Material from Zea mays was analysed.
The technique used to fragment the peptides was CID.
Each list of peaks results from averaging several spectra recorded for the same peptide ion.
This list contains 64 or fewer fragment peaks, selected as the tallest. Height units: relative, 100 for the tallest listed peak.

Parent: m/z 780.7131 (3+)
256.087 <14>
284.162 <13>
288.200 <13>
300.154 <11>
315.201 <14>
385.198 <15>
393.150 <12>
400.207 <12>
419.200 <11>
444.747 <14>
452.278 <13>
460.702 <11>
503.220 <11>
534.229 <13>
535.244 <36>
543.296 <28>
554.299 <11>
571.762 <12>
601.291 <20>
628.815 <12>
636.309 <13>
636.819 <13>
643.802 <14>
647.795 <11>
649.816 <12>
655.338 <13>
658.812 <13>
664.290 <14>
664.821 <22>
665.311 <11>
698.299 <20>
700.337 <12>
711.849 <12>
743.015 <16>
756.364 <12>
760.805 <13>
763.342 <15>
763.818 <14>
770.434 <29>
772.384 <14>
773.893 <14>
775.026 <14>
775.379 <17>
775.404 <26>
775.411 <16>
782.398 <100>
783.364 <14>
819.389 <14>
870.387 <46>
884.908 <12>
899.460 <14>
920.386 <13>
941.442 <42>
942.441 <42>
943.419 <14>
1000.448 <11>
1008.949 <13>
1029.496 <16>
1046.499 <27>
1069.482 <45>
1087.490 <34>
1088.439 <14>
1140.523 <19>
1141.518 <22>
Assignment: IPLAGTDTC(+57.02)SALAGAADSNGGGVHK
Certainty: very likely
Calculated mass: 2339.1176 Da
Matched peaks: 284.162 y2; 452.278 b5; 535.244 y12²⁺; 554.299 y6; 743.015 y24³⁺; 775.026 precursor-NH3³⁺; 870.387 y9; 941.442 y10; 942.441 y10+i; 1000.448 y22-NH3²⁺; 1008.949 y22²⁺; 1069.482 y12; 1087.490 b11; 1140.523 y13; 1141.518 y13+i